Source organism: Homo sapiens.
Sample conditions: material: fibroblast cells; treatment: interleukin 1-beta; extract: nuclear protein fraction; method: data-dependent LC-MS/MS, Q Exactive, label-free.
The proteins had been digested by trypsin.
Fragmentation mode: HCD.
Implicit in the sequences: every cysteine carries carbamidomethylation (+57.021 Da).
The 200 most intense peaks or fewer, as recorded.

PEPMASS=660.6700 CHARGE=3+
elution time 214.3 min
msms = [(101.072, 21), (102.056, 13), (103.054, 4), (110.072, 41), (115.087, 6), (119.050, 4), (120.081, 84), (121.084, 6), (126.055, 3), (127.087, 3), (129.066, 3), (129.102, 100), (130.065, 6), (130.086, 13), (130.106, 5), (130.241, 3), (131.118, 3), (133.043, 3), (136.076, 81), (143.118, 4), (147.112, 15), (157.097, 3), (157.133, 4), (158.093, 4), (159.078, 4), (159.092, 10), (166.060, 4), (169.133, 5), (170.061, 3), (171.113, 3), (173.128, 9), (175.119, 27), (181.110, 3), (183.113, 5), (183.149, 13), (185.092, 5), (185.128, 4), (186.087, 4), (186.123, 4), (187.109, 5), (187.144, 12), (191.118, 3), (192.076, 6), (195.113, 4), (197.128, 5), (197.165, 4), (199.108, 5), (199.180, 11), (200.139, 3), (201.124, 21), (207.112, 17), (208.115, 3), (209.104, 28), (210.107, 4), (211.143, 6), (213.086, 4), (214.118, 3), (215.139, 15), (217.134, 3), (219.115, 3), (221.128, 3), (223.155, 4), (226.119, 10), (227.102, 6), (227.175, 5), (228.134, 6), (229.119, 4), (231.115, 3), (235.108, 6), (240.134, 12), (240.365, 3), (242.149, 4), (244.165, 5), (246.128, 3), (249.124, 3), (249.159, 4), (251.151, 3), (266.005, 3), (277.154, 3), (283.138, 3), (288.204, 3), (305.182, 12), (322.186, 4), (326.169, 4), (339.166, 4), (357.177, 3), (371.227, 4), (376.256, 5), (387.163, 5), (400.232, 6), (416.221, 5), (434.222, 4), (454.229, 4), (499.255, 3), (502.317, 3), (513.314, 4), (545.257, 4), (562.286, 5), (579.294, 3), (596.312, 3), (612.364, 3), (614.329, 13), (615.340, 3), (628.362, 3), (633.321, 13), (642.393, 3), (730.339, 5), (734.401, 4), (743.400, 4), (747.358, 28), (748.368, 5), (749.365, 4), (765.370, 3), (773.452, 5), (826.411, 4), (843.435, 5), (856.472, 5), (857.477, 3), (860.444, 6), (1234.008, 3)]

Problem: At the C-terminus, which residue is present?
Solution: Lysine (K).

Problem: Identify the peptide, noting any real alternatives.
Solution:
* (pyro)-QFQKVITEYLNAQESAK, 0.90

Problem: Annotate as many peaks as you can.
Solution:
imm. Q	101.072
imm. E	102.056
imm. F	120.081
imm. F iso1	121.084
y1-H2O	129.102
y1-NH3	130.086
y1-H2O iso1	130.106
imm. Y	136.076
y1	147.112
y2-H2O	200.139
y2-NH3	201.124
y4-NH3(2+)	209.104
a2	231.115
b4-H2O(2+)	249.124
y3	305.182
b3	387.163
y4-H2O	416.221
y4	434.222
y5-NH3	545.257
y5	562.286
b5-H2O	596.312
b5	614.329
y6	633.321
y7-NH3	730.339
y7	747.358
y7 iso1	748.368
y7 iso2	749.365
b13-NH3(2+)	765.370
y8-NH3	843.435
y8	860.444

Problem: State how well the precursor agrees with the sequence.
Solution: m/z (calc) = 660.6739; error = -6.0 ppm.

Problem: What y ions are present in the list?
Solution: y1, y3, y4, y5, y6, y7 and y8.